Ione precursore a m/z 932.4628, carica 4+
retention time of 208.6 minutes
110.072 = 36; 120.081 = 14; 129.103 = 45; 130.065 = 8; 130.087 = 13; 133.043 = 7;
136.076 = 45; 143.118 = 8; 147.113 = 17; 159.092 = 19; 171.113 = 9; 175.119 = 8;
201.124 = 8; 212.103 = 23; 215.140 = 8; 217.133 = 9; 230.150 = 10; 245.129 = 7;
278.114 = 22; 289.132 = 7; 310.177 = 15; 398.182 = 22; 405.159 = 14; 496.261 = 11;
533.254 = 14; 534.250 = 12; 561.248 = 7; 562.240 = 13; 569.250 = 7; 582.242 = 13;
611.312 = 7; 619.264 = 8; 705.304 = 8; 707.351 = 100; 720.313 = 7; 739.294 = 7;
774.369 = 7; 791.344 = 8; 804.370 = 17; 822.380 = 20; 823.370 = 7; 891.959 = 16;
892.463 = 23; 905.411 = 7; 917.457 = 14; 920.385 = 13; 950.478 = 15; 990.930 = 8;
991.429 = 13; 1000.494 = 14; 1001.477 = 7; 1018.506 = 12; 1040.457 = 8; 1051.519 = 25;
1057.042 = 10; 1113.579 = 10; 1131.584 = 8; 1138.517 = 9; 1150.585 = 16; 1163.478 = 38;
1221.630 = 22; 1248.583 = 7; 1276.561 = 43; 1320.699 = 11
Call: YNFHGTAEQDLPFC[Carbamidomethyl]KGDVLTIVAVTKDPNWYK (very strong)
PTMs: carbamidomethylation on C14
Theoretical neutral mass: 3725.8188 Da
Matched intensity: 83%
Protein's organism: Homo sapiens
Precursor neutral mass: 3725.822 Da
Residues the ladder does not order: Y1-N2, F3-H4, Q9-D10, P12-D17, L19-I21, P28-N29
Peak identities:
- y1, 147.113
- y2, 310.177
- y3, 496.261
- y5, 707.351
- y6, 822.380
- y7, 950.478
- y8, 1051.519
- y9, 1150.585
- y10, 1221.630
- y10^2, 611.312
- y11, 1320.699
- b2, 278.114
- b4, 562.240
- b5, 619.264
- b6, 720.313
- b7, 791.344
- b8, 920.385
- b10, 1163.478
- b10^2, 582.242
- b11, 1276.561
- b17^2, 990.930
- b18^2, 1040.457
- y1-H2O, 129.103
- y1-NH3, 130.087
- y6-H2O, 804.370
- b20-H2O^2, 1138.517
- a4, 534.250
- int VA-CO, 143.118
- int VA, 171.113
- int VT, 201.124
- int PN, 212.103
- int LT, 215.140
- int PF-CO, 217.133
- int TK, 230.150
- int PF, 245.129
- int C[Carbamidomethyl]K, 289.132
- int PNW, 398.182
- int PFC[Carbamidomethyl], 405.159
- int PFC[Carbamidomethyl]K, 533.254
- int PNWY, 561.248
- int PFC[Carbamidomethyl]KGD, 705.304
- imm(H), 110.072
- imm(F), 120.081
- imm(C(cam)), 133.043
- imm(Y), 136.076
- imm(W), 159.092
- b17^2 M+1, 991.429

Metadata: Taxonomy: Homo sapiens. The sample: material: peripheral blood mononuclear cells; treatment: inflammatory stimulation; extract: cytoplasmic protein fraction; method: Q Exactive, shotgun LC-MS/MS. Digestion of the proteins employed trypsin. The fragments were produced by HCD.